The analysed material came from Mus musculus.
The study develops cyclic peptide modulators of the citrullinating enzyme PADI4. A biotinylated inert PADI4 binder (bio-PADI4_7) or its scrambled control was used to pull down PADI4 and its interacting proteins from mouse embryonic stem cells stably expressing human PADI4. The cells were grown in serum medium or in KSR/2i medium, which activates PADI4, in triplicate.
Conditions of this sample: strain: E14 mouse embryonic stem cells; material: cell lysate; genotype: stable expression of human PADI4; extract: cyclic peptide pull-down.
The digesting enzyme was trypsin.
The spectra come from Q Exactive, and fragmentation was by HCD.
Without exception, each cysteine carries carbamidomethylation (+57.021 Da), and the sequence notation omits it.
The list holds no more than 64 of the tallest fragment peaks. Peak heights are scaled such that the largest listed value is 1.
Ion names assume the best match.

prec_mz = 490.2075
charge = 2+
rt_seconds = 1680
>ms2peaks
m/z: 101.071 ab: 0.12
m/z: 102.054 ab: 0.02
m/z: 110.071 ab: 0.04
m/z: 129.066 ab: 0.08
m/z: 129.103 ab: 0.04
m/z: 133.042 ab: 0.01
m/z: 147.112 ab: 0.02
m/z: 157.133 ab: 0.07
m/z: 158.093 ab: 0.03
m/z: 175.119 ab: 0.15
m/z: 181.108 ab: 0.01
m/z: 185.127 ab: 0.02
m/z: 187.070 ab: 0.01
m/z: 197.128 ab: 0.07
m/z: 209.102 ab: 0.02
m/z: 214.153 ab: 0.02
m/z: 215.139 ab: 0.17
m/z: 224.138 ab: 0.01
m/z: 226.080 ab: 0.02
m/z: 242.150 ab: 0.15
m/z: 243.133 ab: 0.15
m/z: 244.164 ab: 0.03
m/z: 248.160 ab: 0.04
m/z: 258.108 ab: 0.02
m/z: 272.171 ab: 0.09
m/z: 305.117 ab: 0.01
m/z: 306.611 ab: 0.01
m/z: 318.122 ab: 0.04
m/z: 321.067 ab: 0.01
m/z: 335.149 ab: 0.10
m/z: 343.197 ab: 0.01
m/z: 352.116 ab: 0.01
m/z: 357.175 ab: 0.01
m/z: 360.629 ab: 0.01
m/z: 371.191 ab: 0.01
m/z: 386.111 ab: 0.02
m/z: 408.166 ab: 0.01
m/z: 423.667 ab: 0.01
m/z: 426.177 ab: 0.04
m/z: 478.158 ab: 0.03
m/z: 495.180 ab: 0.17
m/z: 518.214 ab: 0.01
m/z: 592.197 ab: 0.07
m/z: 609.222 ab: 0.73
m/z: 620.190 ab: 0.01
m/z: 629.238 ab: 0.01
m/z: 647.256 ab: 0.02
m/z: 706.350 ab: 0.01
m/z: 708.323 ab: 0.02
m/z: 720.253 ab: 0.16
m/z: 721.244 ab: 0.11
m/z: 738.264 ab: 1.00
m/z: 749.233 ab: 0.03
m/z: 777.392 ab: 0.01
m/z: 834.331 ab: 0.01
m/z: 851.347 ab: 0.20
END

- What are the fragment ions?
  175.119 y1 +R
335.149 y2 +C
495.180 y3 +C
609.222 y4 +N
305.117 y4²⁺
738.264 y5 +E
851.347 y6 +I
426.177 y6²⁺
129.066 b2 +GA
242.150 b3 +I
371.191 b4 +E
158.093 y1-NH3
318.122 y2-NH3
478.158 y3-NH3
592.197 y4-NH3
720.253 y5-H2O
721.244 y5-NH3
360.629 y5-H2O²⁺
224.138 b3-H2O
101.071 a2
214.153 a3
343.197 a4
157.133 internal AI-CO
185.127 internal AI
215.139 internal IE-CO
243.133 internal IE
321.067 internal CC
357.175 internal IEN
102.054 E immonium
133.042 C(cam) immonium

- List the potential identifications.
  {"GAIENCCR": "99%"}

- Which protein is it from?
  Insulin-like growth factor 2 mRNA-binding protein 1 (Igf2bp1, O88477), residues 331 to 338.